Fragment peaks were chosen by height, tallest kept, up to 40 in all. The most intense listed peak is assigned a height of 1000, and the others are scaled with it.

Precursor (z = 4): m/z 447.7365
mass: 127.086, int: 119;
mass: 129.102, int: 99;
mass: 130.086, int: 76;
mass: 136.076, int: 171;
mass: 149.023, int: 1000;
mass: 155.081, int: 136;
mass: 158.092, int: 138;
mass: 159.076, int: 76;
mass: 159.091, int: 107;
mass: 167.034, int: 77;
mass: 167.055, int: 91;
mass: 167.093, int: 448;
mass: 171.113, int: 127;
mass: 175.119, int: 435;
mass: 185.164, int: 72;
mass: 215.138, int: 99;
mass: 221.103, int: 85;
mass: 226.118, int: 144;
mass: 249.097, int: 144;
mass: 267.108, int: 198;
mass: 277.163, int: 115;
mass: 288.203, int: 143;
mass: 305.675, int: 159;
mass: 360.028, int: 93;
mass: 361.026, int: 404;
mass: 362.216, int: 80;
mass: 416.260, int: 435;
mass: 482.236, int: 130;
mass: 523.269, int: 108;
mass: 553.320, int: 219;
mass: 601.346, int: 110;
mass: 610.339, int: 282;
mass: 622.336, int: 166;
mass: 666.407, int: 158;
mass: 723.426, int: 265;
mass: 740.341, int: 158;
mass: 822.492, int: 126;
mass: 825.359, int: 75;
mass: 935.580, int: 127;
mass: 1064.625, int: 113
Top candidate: TPGAMEHELVLH[Carbamidomethyl]QLR 0.70
Observed mass: 1786.917 Da
Ion assignments:
  158.09 y1-NH3
  171.11 a2
  175.12 y1
  226.12 int. PGA
  288.20 y2
  305.68 y4++
  362.22 y5++
  416.26 y3
  601.35 y9++
  610.34 y4
  723.43 y5
  822.49 y6
  935.58 y7
  1064.63 y8

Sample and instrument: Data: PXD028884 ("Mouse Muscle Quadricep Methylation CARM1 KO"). The origin of the sample is Mus musculus. Sample conditions: material: quadriceps muscle; genotype: CARM1 muscle knockout; extract: monomethyl arginine immunoaffinity enrichment. enzyme=trypsin. Instrument: Q Exactive HF (fragmentation by HCD).